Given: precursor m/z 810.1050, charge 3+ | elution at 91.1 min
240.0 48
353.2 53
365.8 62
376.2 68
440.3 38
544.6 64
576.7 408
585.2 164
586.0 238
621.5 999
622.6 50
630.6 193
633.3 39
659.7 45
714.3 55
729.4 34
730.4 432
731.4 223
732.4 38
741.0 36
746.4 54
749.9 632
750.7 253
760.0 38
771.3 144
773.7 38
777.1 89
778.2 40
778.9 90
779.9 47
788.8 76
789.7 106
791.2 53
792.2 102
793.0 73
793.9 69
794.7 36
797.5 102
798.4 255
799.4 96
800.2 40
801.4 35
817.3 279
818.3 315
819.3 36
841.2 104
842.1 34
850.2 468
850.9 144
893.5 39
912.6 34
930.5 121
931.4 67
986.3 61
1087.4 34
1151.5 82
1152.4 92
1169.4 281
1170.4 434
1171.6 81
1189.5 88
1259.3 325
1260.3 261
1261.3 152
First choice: [+229.1629]-TDEPVSGATTAPAALSPQEK[+229.1629] 0.90
Molecular formula: C99[13C]8H176N24[15N]2O37
Measured neutral mass: 2427.293 Da
Order not shown by the fragments: T1-V5, S6-A8, T10-A11, P12-A13, Q18-E19
Peak identities: 365.8 [y4²⁺], 376.2 [y1], 585.2 [y9²⁺], 630.6 [b11²⁺], 633.3 [y3], 714.3 [b13²⁺], 730.4 [y4], 731.4 [y4 M+1], 749.9 [b14²⁺], 771.3 [b5], 797.5 [b15-H2O²⁺], 817.3 [y5], 850.2 [b16²⁺], 912.6 [y6-H2O], 930.5 [y6], 931.4 [y6 M+1], 986.3 [b8], 1087.4 [b9], 1151.5 [y9-H2O], 1152.4 [y9-NH3], 1169.4 [y9], 1170.4 [b10-H2O], 1171.6 [b10-H2O M+1], 1259.3 [b11], 1260.3 [b11 M+1]

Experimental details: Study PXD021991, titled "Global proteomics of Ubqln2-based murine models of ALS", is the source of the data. Species in the dataset: Homo sapiens and Mus musculus. Proteins were proteolysed with trypsin. The fragmentation method was CID. Low-resolution MS/MS; allow 0.5 m/z on fragment masses.